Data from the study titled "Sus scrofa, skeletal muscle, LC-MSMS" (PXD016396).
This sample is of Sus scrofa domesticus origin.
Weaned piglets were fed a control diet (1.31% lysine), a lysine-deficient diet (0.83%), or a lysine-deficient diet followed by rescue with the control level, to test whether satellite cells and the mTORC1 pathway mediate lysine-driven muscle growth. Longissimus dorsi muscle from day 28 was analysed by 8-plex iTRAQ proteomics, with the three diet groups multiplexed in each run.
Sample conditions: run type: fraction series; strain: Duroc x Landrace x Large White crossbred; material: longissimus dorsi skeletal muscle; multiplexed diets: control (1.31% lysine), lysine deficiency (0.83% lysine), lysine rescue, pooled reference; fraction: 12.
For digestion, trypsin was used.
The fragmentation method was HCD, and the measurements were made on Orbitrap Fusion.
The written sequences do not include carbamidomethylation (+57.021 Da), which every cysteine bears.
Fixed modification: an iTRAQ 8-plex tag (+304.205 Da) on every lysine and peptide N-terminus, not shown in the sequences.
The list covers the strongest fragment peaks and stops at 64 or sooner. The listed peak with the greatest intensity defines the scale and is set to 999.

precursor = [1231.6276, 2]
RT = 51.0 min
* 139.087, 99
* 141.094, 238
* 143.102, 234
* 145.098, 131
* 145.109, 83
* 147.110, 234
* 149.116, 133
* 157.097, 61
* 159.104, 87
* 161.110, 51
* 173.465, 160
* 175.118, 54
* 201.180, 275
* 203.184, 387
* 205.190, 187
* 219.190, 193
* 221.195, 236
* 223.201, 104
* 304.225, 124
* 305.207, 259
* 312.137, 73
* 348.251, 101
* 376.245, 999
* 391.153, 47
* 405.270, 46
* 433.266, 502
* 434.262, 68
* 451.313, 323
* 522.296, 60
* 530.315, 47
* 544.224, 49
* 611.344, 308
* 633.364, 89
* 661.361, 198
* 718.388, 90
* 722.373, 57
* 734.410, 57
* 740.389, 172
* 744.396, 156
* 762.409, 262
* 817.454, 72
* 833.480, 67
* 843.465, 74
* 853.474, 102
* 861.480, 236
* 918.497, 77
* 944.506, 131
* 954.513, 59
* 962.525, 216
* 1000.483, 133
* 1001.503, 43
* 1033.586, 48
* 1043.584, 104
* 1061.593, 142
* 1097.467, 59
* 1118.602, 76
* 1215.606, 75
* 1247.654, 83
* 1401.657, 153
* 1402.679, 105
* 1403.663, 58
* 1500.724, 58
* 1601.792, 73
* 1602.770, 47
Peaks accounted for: 451.313 [y1 +K], 611.344 [y2 +C], 740.389 [y3 +E], 853.474 [y4 +L], 954.513 [y5 +T], 1215.606 [y7 +TC], 1401.657 [y9 +GE], 1500.724 [y10 +V], 1601.792 [y11 +T], 376.245 [b1 +A], 433.266 [b2 +G], 530.315 [b3 +P], 661.361 [b4 +M], 762.409 [b5 +T], 861.480 [b6 +V], 962.525 [b7 +T], 1061.593 [b8 +V], 1118.602 [b9 +G], 1247.654 [b10 +E], 722.373 [y3-H2O], 744.396 [b5-H2O], 843.465 [b6-H2O], 944.506 [b7-H2O], 1043.584 [b8-H2O], 348.251 [a1], 405.270 [a2], 633.364 [a4], 734.410 [a5], 833.480 [a6], 157.097 [int VG]
Best match: AGPMTVTVGETCTLECK, 99%
PTMs: only the fixed ones; Elemental formula: C89[13C]14H176N26[15N]2O34S3; Monoisotopic mass: 2461.2476 Da; Matched intensity: 54%; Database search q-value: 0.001; Residues the ladder does not order: T11-C12